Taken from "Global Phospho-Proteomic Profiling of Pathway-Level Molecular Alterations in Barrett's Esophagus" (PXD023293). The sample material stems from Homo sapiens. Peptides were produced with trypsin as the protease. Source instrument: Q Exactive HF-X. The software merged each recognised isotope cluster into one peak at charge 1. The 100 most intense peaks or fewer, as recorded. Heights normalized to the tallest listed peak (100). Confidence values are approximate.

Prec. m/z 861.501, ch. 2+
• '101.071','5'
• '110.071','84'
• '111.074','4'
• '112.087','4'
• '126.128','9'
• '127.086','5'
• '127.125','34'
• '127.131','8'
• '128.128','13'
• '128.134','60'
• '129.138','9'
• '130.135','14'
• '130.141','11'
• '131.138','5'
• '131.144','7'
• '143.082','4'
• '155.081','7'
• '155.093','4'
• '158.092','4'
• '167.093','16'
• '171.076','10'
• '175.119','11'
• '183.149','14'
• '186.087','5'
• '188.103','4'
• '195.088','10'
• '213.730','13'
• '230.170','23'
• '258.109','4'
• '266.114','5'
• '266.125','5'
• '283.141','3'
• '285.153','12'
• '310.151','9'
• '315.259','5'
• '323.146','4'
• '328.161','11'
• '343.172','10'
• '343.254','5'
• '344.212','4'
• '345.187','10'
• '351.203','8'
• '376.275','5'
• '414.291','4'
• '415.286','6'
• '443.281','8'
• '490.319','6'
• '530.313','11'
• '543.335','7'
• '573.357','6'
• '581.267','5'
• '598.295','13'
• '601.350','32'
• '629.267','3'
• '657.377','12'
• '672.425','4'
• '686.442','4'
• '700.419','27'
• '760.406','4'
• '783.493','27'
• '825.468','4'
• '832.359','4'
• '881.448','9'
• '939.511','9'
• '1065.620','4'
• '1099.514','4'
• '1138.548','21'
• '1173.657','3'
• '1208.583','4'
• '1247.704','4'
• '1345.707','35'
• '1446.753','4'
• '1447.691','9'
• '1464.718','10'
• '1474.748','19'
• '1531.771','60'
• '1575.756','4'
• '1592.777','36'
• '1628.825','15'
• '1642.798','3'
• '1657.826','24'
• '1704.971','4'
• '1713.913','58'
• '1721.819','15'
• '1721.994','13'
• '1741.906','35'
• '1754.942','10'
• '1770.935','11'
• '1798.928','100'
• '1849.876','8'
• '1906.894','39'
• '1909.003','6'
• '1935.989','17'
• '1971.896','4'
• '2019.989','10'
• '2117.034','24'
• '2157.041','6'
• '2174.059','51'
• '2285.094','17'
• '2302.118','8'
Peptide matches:
#1 (+229.16)-IAENPANPPVGGK(+229.16) | 0.90
Formula: C71[13C]8H130N18[15N]2O22; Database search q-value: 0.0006; Residues whose order the peaks leave open: P5-A6, P9-V10
Ion assignments: 126.128 -> reporter, 127.125 -> reporter, 127.131 -> reporter, 128.128 -> reporter, 128.134 -> reporter, 129.138 -> reporter, 130.135 -> reporter, 130.141 -> reporter, 131.138 -> reporter, 131.144 -> reporter, 230.170 -> cleaved tag, 315.259 -> a1+, 343.254 -> b1+, 376.275 -> y1+, 414.291 -> b2+, 415.286 -> y2-H2O+, 490.319 -> y3+, 543.335 -> b3+, 657.377 -> b4+, 686.442 -> y5+, 783.493 -> y6+, 825.468 -> b6+, 939.511 -> b7+, 1065.620 -> y9+, 1721.994 -> precursor+